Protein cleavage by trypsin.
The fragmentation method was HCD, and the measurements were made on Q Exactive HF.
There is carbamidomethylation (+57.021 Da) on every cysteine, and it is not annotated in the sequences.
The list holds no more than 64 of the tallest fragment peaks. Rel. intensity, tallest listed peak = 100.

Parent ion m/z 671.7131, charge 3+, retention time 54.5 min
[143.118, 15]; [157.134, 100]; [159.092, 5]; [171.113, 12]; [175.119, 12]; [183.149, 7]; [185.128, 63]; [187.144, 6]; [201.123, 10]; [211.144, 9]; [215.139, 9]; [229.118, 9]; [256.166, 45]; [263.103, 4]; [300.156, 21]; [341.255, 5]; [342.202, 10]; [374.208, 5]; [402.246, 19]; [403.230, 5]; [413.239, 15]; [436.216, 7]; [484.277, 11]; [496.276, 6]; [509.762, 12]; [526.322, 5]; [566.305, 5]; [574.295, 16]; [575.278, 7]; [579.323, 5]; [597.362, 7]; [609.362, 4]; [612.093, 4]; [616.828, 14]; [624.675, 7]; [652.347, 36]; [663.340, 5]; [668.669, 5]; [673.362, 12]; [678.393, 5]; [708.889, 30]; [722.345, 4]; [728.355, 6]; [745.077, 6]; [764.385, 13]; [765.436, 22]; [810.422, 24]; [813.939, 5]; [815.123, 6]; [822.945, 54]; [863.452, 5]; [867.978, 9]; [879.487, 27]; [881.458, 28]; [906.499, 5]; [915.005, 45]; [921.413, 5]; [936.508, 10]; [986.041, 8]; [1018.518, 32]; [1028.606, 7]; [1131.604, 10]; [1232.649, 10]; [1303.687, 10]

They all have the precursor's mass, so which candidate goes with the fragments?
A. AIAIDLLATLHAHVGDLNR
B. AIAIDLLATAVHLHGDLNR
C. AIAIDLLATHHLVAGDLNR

A: AIAIDLLATLHAHVGDLNR. b and y ions matched to peaks: 23 for A, 18 for B and 18 for C.

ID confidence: 0.99
Assignments:
175.119: y1
402.246: y3
574.295: y5
673.362: y6
810.422: y7
881.458: y8
1018.518: y9
509.762: y9++
1131.604: y10
566.305: y10++
1232.649: y11
616.828: y11++
1303.687: y12
652.347: y12++
708.889: y13++
765.436: y14++
822.945: y15++
879.487: y16++
915.005: y17++
185.128: b2
256.166: b3
484.277: b5
597.362: b6
863.452: y8-H2O
813.939: y15-H2O++
906.499: y17-NH3++
157.134: a2
187.144: int(TL-CO)
201.123: int(ID-CO)
215.139: int(TL)
229.118: int(ID)
300.156: int(AID)
342.202: int(IDL)
413.239: int(IAID)